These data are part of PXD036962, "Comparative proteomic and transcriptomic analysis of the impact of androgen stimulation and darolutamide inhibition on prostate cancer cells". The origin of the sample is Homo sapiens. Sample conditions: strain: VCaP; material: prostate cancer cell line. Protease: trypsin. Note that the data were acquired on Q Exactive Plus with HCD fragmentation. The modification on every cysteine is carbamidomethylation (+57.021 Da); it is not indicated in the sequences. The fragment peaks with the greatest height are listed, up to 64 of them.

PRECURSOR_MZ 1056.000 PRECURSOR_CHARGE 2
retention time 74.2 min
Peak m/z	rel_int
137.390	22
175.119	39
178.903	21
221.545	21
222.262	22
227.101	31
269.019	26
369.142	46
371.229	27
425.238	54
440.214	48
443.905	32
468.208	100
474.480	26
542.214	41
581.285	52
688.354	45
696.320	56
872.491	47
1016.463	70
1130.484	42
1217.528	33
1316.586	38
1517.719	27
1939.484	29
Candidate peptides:
- (fo)-ENPVLDVVSNPEQTAGEER	40%
Precursor neutral mass: 2109.985 Da
Ion assignments: 175.119 is y1 | 227.101 is int PE | 369.142 is b3 | 425.238 is int PVLD | 440.214 is a4 | 468.208 is b4 | 581.285 is b5 | 696.320 is b6 | 1016.463 is y9 | 1217.528 is y11 | 1316.586 is y12